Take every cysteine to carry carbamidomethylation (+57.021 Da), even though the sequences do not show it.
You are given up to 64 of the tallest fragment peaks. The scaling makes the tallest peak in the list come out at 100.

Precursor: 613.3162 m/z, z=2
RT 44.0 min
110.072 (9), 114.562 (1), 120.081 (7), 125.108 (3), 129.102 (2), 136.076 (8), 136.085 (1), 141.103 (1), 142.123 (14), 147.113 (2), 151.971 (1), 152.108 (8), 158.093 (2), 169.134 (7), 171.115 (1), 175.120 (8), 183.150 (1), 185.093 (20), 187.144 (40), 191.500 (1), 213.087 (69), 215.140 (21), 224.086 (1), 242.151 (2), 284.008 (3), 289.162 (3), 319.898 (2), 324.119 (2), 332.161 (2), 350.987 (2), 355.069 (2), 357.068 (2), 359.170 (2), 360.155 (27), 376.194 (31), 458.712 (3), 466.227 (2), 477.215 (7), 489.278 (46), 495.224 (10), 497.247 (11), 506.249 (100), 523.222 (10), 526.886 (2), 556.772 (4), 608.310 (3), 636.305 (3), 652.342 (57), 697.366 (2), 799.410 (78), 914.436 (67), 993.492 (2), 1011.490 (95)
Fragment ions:
| m/z | ion |
|---|---|
| 175.120 | y1 +R |
| 289.162 | y2 +N |
| 376.194 | y3 +S |
| 489.278 | y4 +L |
| 652.342 | y5 +Y |
| 799.410 | y6 +F |
| 914.436 | y7 +D |
| 1011.490 | y8 +P |
| 506.249 | y8++ |
| 556.772 | y9++ +T |
| 215.140 | b2 +LT |
| 158.093 | y1-NH3 |
| 359.170 | y3-NH3 |
| 497.247 | y8-H2O++ |
| 187.144 | a2 |
| 185.093 | internal-PD-CO |
| 213.087 | internal-PD |
| 360.155 | internal-PDF |
| 523.222 | internal-PDFY |
| 636.305 | internal-PDFYL |
| 120.081 | Imm-F |
| 136.076 | Imm-Y |
Proposed peptide: LTPDFYLSNR
Conf.: almost certain, 99%
Formula: C56H84N14O17
Theoretical neutral mass: 1224.6139 Da
Bonds covered: 9 of 9
From protein: Fanconi anemia core complex-associated protein 24 (FAAP24, Q9BTP7)
Precursor neutral mass: 1224.618 Da

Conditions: The origin of the sample is Homo sapiens. Fragmentation method: HCD.